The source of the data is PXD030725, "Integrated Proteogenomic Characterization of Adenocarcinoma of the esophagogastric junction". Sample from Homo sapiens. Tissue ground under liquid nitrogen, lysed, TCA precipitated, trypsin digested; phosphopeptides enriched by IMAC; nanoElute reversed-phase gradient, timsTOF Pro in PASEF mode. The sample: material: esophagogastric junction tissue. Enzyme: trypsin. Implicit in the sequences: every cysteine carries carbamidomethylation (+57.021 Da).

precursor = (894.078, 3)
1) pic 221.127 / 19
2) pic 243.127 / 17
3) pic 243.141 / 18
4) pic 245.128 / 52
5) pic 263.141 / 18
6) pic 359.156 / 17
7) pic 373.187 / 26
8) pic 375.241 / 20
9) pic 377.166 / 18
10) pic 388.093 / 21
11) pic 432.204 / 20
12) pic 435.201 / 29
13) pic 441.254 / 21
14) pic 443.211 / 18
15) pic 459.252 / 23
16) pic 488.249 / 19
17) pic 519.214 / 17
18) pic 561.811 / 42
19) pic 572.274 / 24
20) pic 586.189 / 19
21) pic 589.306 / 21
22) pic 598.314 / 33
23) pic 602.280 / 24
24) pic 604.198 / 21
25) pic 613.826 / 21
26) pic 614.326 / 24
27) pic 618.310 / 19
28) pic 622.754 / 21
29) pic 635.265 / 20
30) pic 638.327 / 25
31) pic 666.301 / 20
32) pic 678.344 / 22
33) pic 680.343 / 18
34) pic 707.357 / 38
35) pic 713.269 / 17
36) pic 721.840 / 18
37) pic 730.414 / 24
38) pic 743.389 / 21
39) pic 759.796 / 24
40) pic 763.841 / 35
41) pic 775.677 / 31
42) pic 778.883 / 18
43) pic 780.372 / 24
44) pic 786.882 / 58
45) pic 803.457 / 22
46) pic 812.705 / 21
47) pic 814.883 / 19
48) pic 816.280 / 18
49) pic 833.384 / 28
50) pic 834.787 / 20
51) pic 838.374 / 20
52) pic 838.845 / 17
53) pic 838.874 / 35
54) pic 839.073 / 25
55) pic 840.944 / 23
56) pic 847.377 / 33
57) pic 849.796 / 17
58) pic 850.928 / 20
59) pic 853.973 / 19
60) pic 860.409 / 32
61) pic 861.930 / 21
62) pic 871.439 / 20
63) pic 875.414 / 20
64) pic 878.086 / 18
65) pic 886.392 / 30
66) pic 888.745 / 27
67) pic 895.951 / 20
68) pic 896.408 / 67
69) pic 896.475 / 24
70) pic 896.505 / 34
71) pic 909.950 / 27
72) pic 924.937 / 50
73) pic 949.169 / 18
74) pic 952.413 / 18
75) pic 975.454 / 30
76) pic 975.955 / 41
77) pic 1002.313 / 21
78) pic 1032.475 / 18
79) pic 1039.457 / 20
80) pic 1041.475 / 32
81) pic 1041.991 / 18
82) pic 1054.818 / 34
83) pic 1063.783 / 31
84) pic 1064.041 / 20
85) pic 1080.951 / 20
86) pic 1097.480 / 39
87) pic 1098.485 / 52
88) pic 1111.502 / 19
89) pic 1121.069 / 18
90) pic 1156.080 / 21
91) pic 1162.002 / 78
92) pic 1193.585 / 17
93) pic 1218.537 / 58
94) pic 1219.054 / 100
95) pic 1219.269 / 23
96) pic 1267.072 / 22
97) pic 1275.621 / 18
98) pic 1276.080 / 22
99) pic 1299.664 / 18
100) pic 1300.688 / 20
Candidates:
1. MIIEDETEFCGEELLHSVLQCK	high, 99%
Mods: only the fixed ones; Chemical formula: C114H182N28O40S3; Matched intensity: 23%; Cleavages seen: 12 of 21; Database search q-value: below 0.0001; Protein's organism: Homo sapiens; Order taken from the database: M1-I2, C10-G11, E13-L15, H16-L19, Q20-K22
Peak labels: 245.128 -> b2; 435.201 -> y3; 602.280 -> b5; 613.826 -> y10(2+); 614.326 -> y10(2+) M+1; 678.344 -> y11(2+); 786.882 -> y13(2+); 812.705 -> y20(3+); 860.409 -> y14(2+); 871.439 -> y7; 924.937 -> y15(2+); 975.454 -> y16(2+); 975.955 -> y16(2+) M+1; 1097.480 -> y18(2+); 1162.002 -> y19(2+); 1218.537 -> y20(2+)